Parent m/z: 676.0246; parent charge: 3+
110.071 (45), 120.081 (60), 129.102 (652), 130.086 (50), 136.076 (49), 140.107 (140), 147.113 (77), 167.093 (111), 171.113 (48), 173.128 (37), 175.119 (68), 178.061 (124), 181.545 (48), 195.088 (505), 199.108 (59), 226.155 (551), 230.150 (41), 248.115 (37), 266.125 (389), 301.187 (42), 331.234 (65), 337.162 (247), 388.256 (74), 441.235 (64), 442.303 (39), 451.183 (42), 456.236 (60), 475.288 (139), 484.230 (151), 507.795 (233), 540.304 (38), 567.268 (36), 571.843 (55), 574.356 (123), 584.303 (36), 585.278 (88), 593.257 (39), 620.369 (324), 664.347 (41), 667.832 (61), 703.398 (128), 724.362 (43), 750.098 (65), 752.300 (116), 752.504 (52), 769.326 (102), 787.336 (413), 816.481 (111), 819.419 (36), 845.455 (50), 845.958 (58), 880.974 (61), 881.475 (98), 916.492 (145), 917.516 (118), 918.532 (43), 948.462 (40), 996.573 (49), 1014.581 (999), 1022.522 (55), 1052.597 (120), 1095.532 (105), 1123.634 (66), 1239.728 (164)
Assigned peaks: {"immonium H": 110.071, "immonium F": 120.081, "y(1)-H2O": 129.102, "y(1)-NH3": 130.086, "y(1)": 147.113, "a(2)": 167.093, "internal PT-CO": 171.113, "b(2)": 195.088, "internal PT": 199.108, "internal PK": 226.155, "b(3)-H2O": 248.115, "b(3)": 266.125, "y(2)": 331.234, "b(4)": 337.162, "y(3)": 388.256, "internal PTIE": 441.235, "internal FTSD": 451.183, "a(5)": 456.236, "y(4)": 475.288, "b(5)": 484.230, "y(9)++": 507.795, "internal PTIEV": 540.304, "b(6)-H2O": 567.268, "y(10)++": 571.843, "y(5)": 574.356, "b(6)": 585.278, "y(11)++": 620.369, "y(6)": 703.398, "b(8)-H2O": 769.326, "b(8)": 787.336, "y(7)": 816.481, "y(15)++": 845.455, "y(15)++ isotope": 845.958, "y(16)++": 880.974, "y(16)++ isotope": 881.475, "y(17)++": 916.492, "y(9)-H2O": 996.573, "y(9)": 1014.581, "y(11)": 1239.728}
Likeliest peptide: GHAAFTSDPKPTIEVSGK[+56.0262]K, probability 90%
Modified residues: propionylation on K18 | Intensity explained: 81% | Order not shown by the fragments: G1-H2, S7-D8, P11-T12

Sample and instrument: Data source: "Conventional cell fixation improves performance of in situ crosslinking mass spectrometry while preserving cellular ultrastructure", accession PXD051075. Species in the dataset: Escherichia coli and Homo sapiens. The protease used was trypsin. Instrument: Orbitrap Eclipse, HCD.